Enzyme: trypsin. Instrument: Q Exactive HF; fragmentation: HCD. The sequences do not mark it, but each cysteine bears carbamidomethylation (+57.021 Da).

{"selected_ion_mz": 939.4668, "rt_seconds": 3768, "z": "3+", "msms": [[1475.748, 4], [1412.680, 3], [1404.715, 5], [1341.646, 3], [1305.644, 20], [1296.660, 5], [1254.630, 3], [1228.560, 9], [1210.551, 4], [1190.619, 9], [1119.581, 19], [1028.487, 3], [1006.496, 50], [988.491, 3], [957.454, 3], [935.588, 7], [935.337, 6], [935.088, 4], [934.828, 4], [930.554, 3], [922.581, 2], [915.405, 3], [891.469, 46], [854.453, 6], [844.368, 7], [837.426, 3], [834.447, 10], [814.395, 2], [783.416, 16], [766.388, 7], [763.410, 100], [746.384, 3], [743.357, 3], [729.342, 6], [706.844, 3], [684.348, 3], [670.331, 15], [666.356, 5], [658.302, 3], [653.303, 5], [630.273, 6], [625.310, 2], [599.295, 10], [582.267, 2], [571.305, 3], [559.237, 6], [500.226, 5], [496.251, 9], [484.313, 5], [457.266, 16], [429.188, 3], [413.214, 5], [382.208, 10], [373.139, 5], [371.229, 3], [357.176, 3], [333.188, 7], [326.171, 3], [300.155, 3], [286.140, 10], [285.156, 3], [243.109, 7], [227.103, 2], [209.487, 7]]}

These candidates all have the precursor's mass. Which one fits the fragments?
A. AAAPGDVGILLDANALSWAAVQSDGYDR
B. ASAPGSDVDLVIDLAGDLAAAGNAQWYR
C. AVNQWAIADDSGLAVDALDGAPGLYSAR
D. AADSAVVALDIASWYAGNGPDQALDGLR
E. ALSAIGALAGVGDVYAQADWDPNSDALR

C. Matches (b and y ions) = 0 for A, 0 for B, 22 for C, 0 for D and 0 for E.

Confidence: 0.99
Peak assignments: y7 = 763.410, y10 = 1006.496, y9 = 891.469, y13 = 1305.644, y11 = 1119.581, b7 = 783.416, b6 = 670.331, y8 = 834.447, b5 = 599.295, y7²⁺ = 382.208, int AVD = 286.140, b12 = 1228.560, y4 = 496.251, y12 = 1190.619, b7-NH3 = 766.388, int NQ = 243.109, y3 = 333.188, b8 = 854.453, b4 = 413.214, b6-NH3 = 653.303, int NQWA = 500.226, y6 = 666.356, y14 = 1404.715, b12-H2O = 1210.551, y15 = 1475.748, b14 = 1412.680, int IAD = 300.155, b3 = 285.156, b13 = 1341.646, int AVDA = 357.176, y10-H2O = 988.491, int NQW = 429.188, y7-NH3 = 746.384, b8-NH3 = 837.426, b5-NH3 = 582.267